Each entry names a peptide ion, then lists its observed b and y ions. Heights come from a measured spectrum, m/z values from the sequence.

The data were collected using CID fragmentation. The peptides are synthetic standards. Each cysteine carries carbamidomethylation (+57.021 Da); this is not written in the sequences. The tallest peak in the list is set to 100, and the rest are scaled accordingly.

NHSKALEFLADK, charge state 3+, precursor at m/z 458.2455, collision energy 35
147.113 7 y1
252.109 20 b2
262.140 5 y2
269.640 2 b5++
297.168 3 y5++
326.182 7 b6++
333.177 12 y3
339.141 2 b3
390.704 7 b7++
418.232 3 y7++
446.261 100 y4
464.238 3 b8++
467.236 2 b4
517.798 1 y9++
520.780 10 b9++
538.273 2 b5
556.298 8 b10++
561.314 36 y10++
593.329 31 y5
613.812 33 b11++
629.843 5 y11++
651.357 3 b6
722.372 20 y6
780.400 2 b7
835.456 3 y7
906.493 5 y8

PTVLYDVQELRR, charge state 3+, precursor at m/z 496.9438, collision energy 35
175.119 2 y1
199.108 7 b2
298.176 5 b3
331.220 1 y2
351.206 2 y5++
400.741 42 y6++
411.260 6 b4
444.304 5 y3
458.254 11 y7++
539.786 25 y8++
573.347 2 y4
574.324 3 b5
596.328 64 y9++
645.862 75 y10++
657.856 2 b11++
689.350 9 b6
696.386 100 y11++
701.405 35 y5

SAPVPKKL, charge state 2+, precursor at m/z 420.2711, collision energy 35
159.076 3 b2
260.197 2 y2
341.237 100 y6++
354.724 1 b7++
355.198 2 b4
376.755 3 y7++
485.345 17 y4
584.413 1 y5
681.466 12 y6
708.440 2 b7

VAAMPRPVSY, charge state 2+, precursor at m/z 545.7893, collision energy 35
171.113 7 b2
182.081 2 y1
242.150 23 b3
269.113 4 y2
359.698 4 y6++
373.190 23 b4
411.736 2 b8++
425.218 2 y7++
455.252 4 b9++
460.737 6 y8++
465.234 3 y4
496.255 1 y9++
621.336 1 y5
626.344 4 b6
718.388 100 y6
822.465 7 b8
849.429 10 y7
909.497 4 b9
920.466 24 y8
991.503 2 y9

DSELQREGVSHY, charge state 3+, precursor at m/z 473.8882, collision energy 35
182.081 3 y1
203.066 10 b2
332.109 8 b3
365.180 5 b6++
406.172 9 y3
424.206 33 y7++
429.701 11 b7++
445.193 7 b4
458.212 5 b8++
488.236 56 y8++
505.241 6 y4
507.746 5 b9++
544.778 91 y9++
562.262 13 y5
573.251 3 b5
609.299 100 y10++
619.792 5 b11++
652.815 2 y11++
691.305 4 y6

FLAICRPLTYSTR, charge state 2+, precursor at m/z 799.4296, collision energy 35
261.160 15 b2
276.167 2 y2
332.197 20 b3
363.199 5 y3
419.227 2 y7++
429.736 2 b7++
445.281 3 b4
486.278 1 b8++
497.277 4 y8++
526.262 9 y4
536.802 1 b9++
577.293 2 y9++
605.312 3 b5
627.310 12 y5
633.835 7 y10++
661.850 2 b11++
669.353 12 y11++
712.374 5 b12++
725.895 5 y12++
740.394 6 y6
761.413 36 b6
837.446 100 y7
858.465 1 b7
971.549 10 b8
993.548 2 y8
1072.597 10 b9
1153.578 2 y9
1235.661 10 b10
1322.693 9 b11
1423.740 13 b12

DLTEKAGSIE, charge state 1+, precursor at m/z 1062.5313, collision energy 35
330.166 2 b3
405.198 1 y4
459.209 7 b4
476.235 3 y5
587.304 13 b5
604.330 21 y6
658.341 42 b6
715.362 25 b7
733.373 10 y7
802.394 29 b8
834.420 13 y8
915.478 100 b9
947.504 36 y9

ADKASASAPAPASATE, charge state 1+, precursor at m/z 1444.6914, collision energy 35
473.235 1 b5
544.273 4 b6
575.267 48 y6
631.305 4 b7
646.304 1 y7
702.342 20 b8
743.357 100 y8
799.394 5 b9
814.394 34 y9
870.432 58 b10
901.426 15 y10
967.484 3 b11
972.463 8 y11
1038.521 27 b12
1059.495 8 y12
1125.553 14 b13
1130.532 4 y13
1196.591 38 b14
1258.627 59 y14
1297.638 36 b15
1373.654 1 y15

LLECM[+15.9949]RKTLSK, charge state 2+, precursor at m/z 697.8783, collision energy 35
227.175 13 b2
234.145 13 y2
347.229 22 y3
356.218 13 b3
366.740 9 y6++
448.277 30 y4
516.249 4 b4
520.273 61 y8++
524.768 35 b8++
576.372 43 y5
581.310 70 b9++
584.794 35 y9++
624.826 100 b10++
641.336 9 y10++
663.284 9 b5
732.473 4 y6
819.385 9 b6
947.480 39 b7
1039.539 4 y8
1048.528 17 b8
1161.612 22 b9
1168.581 22 y9

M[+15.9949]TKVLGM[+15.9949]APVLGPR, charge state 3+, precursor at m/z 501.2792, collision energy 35
175.119 2 y1
221.642 9 y4++
249.090 7 b2
272.172 5 y2
319.703 99 y6++
329.193 54 y3
355.221 15 y7++
397.201 33 b7++
428.739 5 y8++
432.720 89 b8++
442.277 40 y4
457.250 5 y9++
476.254 3 b4
481.246 9 b9++
530.780 28 b10++
541.346 14 y5
563.326 5 y11++
587.322 44 b11++
589.338 5 b5
615.833 5 b12++
627.374 43 y12++
638.398 100 y6
646.359 4 b6
664.359 2 b13++
677.897 3 y13++
709.436 14 y7
793.395 12 b7
856.471 1 y8
864.432 40 b8